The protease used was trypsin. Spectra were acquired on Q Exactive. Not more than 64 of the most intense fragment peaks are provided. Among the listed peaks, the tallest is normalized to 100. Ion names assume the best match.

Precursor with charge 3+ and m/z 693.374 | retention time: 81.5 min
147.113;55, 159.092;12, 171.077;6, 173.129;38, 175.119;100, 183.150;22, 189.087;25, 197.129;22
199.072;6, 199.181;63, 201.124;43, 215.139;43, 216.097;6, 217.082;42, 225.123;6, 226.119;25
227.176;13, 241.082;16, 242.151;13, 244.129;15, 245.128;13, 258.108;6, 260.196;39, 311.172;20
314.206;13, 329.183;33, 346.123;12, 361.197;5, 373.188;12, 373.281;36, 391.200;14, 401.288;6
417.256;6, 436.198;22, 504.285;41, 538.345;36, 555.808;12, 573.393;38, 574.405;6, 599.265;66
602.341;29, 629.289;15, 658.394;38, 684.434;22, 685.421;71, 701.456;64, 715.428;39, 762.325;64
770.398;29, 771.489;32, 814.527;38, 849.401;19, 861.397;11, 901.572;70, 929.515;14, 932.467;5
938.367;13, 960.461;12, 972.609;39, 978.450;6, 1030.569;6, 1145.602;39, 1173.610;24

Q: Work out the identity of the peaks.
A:
y(1)	147.11
b(2)-18	226.12
b(2)	244.13
y(2)	260.20
int(SLQ-18)	311.17
int(SII)	314.21
int(SLQ)	329.18
int(SEE)	346.12
b(3)-18	373.19
y(3)	373.28
b(3)	391.20
b(4)	504.29
y(5)	573.39
y(6)-17	684.43
y(6)	701.46
b(7)	849.40
y(8)	901.57
y(9)	972.61
b(8)	978.45

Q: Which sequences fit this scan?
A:
1) DKFLSEEEQASLQSIILK (confidence 0.99)

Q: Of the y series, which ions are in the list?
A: y1, y2, y3, y5, y6, y8 and y9.